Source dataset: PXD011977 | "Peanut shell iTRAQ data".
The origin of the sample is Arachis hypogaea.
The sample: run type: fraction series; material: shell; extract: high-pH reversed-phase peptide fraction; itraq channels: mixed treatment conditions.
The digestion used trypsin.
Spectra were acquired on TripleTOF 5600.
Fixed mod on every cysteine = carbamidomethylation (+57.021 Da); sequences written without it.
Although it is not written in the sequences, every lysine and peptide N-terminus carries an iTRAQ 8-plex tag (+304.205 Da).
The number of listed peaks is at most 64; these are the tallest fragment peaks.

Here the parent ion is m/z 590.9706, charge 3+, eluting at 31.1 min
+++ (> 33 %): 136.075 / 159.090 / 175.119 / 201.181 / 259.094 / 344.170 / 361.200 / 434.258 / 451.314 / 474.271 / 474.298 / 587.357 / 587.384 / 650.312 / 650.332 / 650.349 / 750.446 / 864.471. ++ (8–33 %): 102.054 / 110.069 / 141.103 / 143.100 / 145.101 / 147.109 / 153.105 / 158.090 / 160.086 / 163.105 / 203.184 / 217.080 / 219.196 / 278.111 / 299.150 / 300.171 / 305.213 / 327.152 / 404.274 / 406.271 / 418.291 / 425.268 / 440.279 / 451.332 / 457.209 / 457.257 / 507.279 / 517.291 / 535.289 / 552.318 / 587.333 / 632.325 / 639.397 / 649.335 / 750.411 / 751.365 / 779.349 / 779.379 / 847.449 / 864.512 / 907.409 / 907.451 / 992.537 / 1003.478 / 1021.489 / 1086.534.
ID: ETDEQNYLLWR 99%
Modifications: only the fixed ones; Monoisotopic mass: 1769.8891 Da; Precursor error: +0.5 ppm; Cleavages seen: 7 of 10; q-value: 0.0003; From protein: CAF17 C-terminal domain-containing protein (Ahy_B05g079077, A0A444Z8X5); Residues: 251-261; Neutral mass: 1769.890 Da; Residues the ladder does not order: T2-D3, Y7-L9
Interpreted peaks:
  102.054 E immonium
  136.075 Y immonium
  158.090 y1-NH3
  159.090 W immonium
  175.119 y1
  300.171 int. LW
  305.213 cleaved tag
  344.170 y2-NH3
  361.200 y2
  434.258 b1
  457.257 y3-NH3
  517.291 b2-H2O
  632.325 b3-H2O
  650.332 b3
  779.379 b4
  847.449 y6-NH3
  864.471 y6
  992.537 y7
  1003.478 b6-H2O
  1021.489 b6